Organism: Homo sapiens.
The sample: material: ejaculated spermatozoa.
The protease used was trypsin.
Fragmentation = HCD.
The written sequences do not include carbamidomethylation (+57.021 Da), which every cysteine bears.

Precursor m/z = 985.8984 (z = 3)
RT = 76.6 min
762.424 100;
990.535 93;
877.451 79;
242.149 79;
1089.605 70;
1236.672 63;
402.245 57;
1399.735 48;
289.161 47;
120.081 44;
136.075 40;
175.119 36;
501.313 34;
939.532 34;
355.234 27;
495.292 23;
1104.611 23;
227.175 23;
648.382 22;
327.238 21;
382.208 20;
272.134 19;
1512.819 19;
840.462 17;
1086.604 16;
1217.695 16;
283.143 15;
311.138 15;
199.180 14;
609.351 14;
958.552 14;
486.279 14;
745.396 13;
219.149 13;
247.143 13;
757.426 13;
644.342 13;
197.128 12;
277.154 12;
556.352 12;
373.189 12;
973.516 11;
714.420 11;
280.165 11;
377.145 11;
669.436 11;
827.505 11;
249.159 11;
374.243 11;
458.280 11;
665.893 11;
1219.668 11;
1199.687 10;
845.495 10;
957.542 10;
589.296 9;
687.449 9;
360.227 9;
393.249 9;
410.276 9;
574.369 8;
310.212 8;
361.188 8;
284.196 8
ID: AGLLMSALTVFILILYFVIDNFVINR - near certain, 99%
Elemental formula: C143H227N31O34S | Calculated mass: 2954.6707 Da | Bonds covered: 19 of 25 | Source protein: Plasma membrane calcium-transporting ATPase 4 (ATP2B4, P23634) | Location: 366-391 | Observed mass: 2954.673 Da
Fragment matches: 175.119 -> y1, 289.161 -> y2, 402.245 -> y3, 501.313 -> y4, 648.382 -> y5, 762.424 -> y6, 877.451 -> y7, 990.535 -> y8, 1089.605 -> y9, 1236.672 -> y10, 1399.735 -> y11, 1512.819 -> y12, 242.149 -> b3, 355.234 -> b4, 644.342 -> b7, 757.426 -> b8, 957.542 -> b10, 1104.611 -> b11, 1217.695 -> b12, 272.134 -> y2-NH3, 745.396 -> y6-NH3, 973.516 -> y8-NH3, 840.462 -> b9-H2O, 939.532 -> b10-H2O, 1086.604 -> b11-H2O, 1199.687 -> b12-H2O, 327.238 -> a4, 199.180 -> internal-LL-CO, 219.149 -> internal-VF-CO, 227.175 -> internal-LL, 247.143 -> internal-VF, 249.159 -> internal-LY-CO, 277.154 -> internal-LY, 283.143 -> internal-YF-CO, 284.196 -> internal-GLL, 311.138 -> internal-YF, 360.227 -> internal-VFI, 361.188 -> internal-NFV, 374.243 -> internal-FIL, 377.145 -> internal-DNF, 120.081 -> imm. F, 136.075 -> imm. Y